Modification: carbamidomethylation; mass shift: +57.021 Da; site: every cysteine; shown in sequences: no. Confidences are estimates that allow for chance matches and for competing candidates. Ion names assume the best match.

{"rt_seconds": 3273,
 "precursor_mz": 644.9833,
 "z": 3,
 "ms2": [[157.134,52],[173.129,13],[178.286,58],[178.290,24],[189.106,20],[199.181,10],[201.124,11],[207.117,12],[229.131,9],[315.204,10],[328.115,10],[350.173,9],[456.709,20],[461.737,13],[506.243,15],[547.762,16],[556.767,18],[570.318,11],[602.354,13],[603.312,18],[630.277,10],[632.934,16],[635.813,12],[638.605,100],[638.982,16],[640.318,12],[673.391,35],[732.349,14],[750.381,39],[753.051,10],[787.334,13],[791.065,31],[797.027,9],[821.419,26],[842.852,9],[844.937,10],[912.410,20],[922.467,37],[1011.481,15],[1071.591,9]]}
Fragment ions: 315.204 [y3 +PAK]; 603.312 [y6 +SSN]; 750.381 [y7 +F]; 821.419 [y8 +A]; 922.467 [y9 +T]; 461.737 [y9 2+]; 912.410 [b8]; 456.709 [b8 2+]; 1011.481 [b9 +V]; 506.243 [b9 2+]; 556.767 [b10 2+ +T]; 201.124 [y2-NH3]; 547.762 [b10-H2O 2+]; 199.181 [a2]; 638.982 [precursor-H2O 3+]
First choice: LLHAMGCEVTAFSSNPAK 90%
PTMs: only the fixed ones
Calculated monoisotopic mass: 1931.9234 Da
Error: +2.4 ppm
Share of listed intensity explained: 35%
Backbone bonds with an ion: 6 of 17
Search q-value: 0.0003
Species: Escherichia coli
Stretches of unproven order: L1-E8, S13-N15, P16-K18

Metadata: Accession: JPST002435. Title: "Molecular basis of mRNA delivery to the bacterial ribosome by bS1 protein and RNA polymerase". This one is from Escherichia coli. Sample details: fraction: peptide SEC fraction 10. Proteins were digested with trypsin. The fragmentation method was HCD, and the measurements were made on Orbitrap Fusion Lumos.